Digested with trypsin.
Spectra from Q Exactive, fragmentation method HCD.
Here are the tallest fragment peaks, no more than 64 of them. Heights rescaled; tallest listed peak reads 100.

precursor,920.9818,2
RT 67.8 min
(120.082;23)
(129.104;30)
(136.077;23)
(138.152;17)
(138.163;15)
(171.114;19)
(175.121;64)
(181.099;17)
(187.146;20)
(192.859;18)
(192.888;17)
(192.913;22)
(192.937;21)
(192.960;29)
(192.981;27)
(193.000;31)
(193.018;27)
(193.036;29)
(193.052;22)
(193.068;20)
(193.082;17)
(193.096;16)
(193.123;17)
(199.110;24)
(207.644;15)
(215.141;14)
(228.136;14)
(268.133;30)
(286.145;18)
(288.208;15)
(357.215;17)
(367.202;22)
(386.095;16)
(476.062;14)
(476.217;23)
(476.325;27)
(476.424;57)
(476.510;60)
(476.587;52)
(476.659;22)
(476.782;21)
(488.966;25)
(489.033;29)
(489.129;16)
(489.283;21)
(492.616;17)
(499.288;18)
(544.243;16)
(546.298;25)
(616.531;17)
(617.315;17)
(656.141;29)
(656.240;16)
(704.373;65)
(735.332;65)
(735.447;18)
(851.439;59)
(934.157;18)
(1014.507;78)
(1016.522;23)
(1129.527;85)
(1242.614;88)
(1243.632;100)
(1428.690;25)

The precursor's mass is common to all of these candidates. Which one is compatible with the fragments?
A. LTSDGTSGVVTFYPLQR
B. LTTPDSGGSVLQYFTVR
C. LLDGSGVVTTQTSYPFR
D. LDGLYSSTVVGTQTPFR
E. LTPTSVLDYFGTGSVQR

Candidate E, LTPTSVLDYFGTGSVQR. Matched b and y ions per candidate: 2 for A, 3 for B, 1 for C, 2 for D and 10 for E.

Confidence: confident
Peaks accounted for: {"y1": 175.121, "y4": 489.283, "y5": 546.298, "y7": 704.373, "y8": 851.439, "y9": 1014.507, "y10": 1129.527, "y11": 1242.614, "y13": 1428.690, "b2": 215.141, "a2": 187.146, "imm F": 120.082, "imm Y": 136.077}